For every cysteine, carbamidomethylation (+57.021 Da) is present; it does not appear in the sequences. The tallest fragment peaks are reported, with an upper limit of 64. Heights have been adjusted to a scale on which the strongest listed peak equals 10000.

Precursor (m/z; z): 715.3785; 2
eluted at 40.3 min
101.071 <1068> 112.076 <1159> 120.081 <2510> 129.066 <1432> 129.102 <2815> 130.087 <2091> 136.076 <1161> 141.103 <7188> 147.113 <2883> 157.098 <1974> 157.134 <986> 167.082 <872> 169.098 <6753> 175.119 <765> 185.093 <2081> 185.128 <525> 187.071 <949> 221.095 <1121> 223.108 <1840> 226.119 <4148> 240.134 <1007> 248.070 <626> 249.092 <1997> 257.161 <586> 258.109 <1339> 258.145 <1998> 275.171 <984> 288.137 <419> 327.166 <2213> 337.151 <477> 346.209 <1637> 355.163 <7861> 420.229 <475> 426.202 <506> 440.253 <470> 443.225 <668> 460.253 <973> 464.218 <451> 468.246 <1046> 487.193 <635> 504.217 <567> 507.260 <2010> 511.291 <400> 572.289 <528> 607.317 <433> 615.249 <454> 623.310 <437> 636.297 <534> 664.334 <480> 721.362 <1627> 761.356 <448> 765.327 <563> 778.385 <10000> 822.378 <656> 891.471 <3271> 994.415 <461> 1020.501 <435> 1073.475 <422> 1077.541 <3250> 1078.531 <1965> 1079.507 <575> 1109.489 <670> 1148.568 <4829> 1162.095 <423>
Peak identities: [(101.071, "Imm-Q"), (120.081, "Imm-F"), (129.102, "y1-18"), (130.087, "y1-17"), (147.113, "y1"), (157.134, "a2"), (185.128, "b2"), (226.119, "internal PAG"), (240.134, "internal APA"), (257.161, "y2-18"), (258.109, "internal AGE"), (258.145, "y2-17"), (275.171, "y2"), (346.209, "y3"), (355.163, "internal PAGE"), (443.225, "y4-17"), (460.253, "y4"), (468.246, "internal PAGEI"), (607.317, "y5"), (623.310, "y13^2"), (664.334, "y6"), (721.362, "y7"), (761.356, "y8-17"), (778.385, "y8"), (891.471, "y9"), (1020.501, "y10"), (1077.541, "y11"), (1148.568, "y12")]
Peptide: LAPAGEIGGGFNAQK, probability 99%
Modified residues: none
Elemental formula: C63H100N18O20
Mass error: +4.4 ppm
Bonds covered: 13 of 14
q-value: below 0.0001
Source protein: Uncharacterized protein (FUT82_12870, A0A0B7GZW9)
Observed mass: 1428.742 Da
Stretches of unproven order: L1-A2
Likely co-fragmented peptide: M(+15.99)TAGETWESCIK (2+, m/z 714.81): b2 249.092, y3 420.229, y4 507.260, y6 822.378, y9 1109.489

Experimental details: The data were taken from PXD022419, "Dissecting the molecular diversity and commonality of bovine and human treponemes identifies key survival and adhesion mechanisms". Experimental condition: material: cell pellet. For digestion, trypsin was used. Instrument used: Q Exactive.